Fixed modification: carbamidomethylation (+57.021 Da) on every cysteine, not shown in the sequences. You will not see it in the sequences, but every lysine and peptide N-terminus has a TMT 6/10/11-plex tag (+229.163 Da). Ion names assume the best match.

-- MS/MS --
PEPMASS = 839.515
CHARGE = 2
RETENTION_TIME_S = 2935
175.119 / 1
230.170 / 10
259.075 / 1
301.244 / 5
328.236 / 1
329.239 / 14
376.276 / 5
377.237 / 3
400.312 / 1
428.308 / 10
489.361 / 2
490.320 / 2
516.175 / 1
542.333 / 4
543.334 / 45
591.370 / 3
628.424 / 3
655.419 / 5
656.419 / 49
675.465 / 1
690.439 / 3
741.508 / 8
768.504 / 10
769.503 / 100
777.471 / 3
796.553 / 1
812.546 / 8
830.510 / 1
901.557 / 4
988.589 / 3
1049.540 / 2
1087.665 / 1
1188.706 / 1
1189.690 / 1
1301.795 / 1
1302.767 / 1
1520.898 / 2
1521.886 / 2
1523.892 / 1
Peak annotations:
376.276	y1
489.361	y2
675.465	y4
901.557	y6
988.589	y7
1087.665	y8
1188.706	y9
1301.795	y10
377.237	b1
490.320	b2
591.370	b3
690.439	b4
777.471	b5
830.510	p-H2O²⁺
230.170	tag ion
Likeliest peptide: FLTVSPESVLK - 0.90
PTMs: only the fixed ones; Monoisotopic mass: 1677.0119 Da; Intensity explained: 14%; Bonds covered: 8 of 10; Protein match: Adenosine kinase (Adk, Q64640); Location: 187-197; Taxon: Rattus norvegicus; Observed mass: 1677.015 Da; Cleavage: one end was not made by the enzyme

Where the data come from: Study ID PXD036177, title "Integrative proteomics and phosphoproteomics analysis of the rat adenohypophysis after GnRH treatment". Sample from Rattus norvegicus. Sample conditions: material: adenohypophysis; multiplexed conditions: negative control and GnRH (gonadorelin) treated. The digesting enzyme was trypsin. How were the spectra acquired? On Q Exactive HF, using HCD.